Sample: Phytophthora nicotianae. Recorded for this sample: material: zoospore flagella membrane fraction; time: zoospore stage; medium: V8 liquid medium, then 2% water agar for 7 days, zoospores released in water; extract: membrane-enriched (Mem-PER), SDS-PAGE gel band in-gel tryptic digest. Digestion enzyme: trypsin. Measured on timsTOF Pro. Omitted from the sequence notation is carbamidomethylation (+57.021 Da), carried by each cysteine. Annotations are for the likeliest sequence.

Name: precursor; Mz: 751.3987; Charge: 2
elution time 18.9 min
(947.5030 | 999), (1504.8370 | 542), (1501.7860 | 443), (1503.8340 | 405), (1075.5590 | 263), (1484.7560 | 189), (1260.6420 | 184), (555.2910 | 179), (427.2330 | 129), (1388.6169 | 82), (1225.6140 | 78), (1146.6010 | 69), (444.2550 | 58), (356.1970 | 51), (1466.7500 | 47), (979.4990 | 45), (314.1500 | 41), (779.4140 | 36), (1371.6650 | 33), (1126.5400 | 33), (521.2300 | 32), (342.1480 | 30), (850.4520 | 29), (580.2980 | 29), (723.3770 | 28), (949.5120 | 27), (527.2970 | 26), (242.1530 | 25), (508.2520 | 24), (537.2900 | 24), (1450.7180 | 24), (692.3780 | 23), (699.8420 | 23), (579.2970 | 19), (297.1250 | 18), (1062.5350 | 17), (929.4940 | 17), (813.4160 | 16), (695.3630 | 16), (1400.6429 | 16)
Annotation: 508.25 is y4, 579.30 is y5 +A, 692.38 is y6 +I, 779.41 is y7 +S, 850.45 is y8 +A, 947.50 is y9 +P, 1075.56 is y10 +Q, 1146.60 is y11 +A, 1260.64 is y12 +N, 242.15 is b2 +LQ, 356.20 is b3 +N, 427.23 is b4 +A, 555.29 is b5 +Q, 723.38 is b7 +PA, 929.49 is y9-18, 1371.67 is y13-17, 537.29 is b5-18, 527.30 is a5, 1501.79 is precursor, 314.15 is int(QNA)
First choice: LQNAQPASIATTMR 0.99
Elemental formula: C62H108N20O21S
Precursor error: +7.3 ppm
Share of listed intensity explained: 60%
Bonds covered: 9 of 13
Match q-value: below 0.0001
From protein: Eukaryotic translation initiation factor 6 (EIF6, W2JZ25)
Taxon: Phytophthora nicotianae
Order not fixed by the main ion series: L1-Q2, T11-R14